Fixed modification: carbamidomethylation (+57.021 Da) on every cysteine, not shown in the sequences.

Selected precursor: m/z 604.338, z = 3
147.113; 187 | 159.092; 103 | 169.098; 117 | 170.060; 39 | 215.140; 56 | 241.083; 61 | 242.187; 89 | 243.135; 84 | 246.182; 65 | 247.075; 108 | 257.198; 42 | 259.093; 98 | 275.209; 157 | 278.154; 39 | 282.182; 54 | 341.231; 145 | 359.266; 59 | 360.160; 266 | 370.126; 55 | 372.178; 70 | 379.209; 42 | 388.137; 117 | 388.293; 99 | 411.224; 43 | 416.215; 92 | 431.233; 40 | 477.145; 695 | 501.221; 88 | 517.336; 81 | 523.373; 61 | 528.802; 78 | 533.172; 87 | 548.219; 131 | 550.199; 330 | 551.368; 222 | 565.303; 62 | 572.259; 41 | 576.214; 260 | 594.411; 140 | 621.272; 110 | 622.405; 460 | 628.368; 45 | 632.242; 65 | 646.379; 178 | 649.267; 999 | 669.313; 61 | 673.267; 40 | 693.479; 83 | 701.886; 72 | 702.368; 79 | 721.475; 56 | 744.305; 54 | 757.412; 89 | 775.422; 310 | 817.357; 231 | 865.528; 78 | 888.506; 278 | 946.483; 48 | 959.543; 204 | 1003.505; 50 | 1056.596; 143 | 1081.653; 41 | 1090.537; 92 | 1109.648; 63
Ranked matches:
* RALPLAVSGPFHSSLMK	70%
* RAIPLAVSGPFHSSLMK	25%
The sequence fits with Ile and with Leu.
Explained peaks, assuming the first: 147.113 = y1 | 278.154 = y2 | 282.182 = ALP internal | 341.231 = b3 | 416.215 = y7-H2O^2+ | 523.373 = a5 | 551.368 = b5 | 565.303 = y5 | 594.411 = a6 | 622.405 = b6 | 693.479 = a7 | 701.886 = b14-H2O^2+ | 702.368 = y6 | 721.475 = b7 | 865.528 = b9 | 946.483 = y8 | 1003.505 = y9 | 1081.653 = a11 | 1090.537 = y10 | 1109.648 = b11

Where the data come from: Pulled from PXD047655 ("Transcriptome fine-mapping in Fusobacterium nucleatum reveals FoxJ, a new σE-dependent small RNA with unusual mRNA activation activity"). Sampled organism(s): Fusobacterium nucleatum subsp. nucleatum ATCC 23726. Sample conditions: strain: ATCC 23726; material: cells; genome: NZ_CP028109.1. The sample was digested using trypsin. Mass spectrometer: Orbitrap Fusion. Fragmentation method: HCD.